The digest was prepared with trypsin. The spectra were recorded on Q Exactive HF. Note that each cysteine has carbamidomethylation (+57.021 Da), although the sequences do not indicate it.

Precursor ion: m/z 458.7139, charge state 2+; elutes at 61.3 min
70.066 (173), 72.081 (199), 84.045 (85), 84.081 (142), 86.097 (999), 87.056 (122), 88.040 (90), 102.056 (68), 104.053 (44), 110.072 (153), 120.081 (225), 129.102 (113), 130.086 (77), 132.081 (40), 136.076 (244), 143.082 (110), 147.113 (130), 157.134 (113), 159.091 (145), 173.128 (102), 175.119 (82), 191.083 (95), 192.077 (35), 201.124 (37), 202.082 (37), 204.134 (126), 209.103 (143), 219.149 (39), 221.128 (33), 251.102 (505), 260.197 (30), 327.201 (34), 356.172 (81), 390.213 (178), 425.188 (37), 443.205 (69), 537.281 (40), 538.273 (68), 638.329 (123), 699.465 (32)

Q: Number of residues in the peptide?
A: Residues: 7.

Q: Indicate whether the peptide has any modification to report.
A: Modifications to report: none.

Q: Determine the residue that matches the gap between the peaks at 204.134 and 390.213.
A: The difference is 186.079, which corresponds to tryptophan (W), residue mass 186.079.

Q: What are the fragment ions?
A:
| m/z | ion |
|---|---|
| 147.113 | y1 |
| 204.134 | y2 |
| 390.213 | y3 |
| 537.281 | y4 |
| 638.329 | y5 |
| 129.102 | y1-H2O |
| 130.086 | y1-NH3 |
| 88.040 | a1 |
| 251.102 | a2 |
| 84.081 | imm. K-NH3 |
| 120.081 | imm. F |
| 136.076 | imm. Y |
| 159.091 | imm. W |

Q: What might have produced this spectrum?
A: {"DYTFWGK": "99%"}

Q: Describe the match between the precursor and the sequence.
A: A theoretical m/z of 458.7136 puts the error at +0.6 ppm.

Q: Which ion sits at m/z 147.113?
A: It is y1 at m/z 147.113: the last residue (K), charge 1+.

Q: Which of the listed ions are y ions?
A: y1, y2, y3, y4 and y5.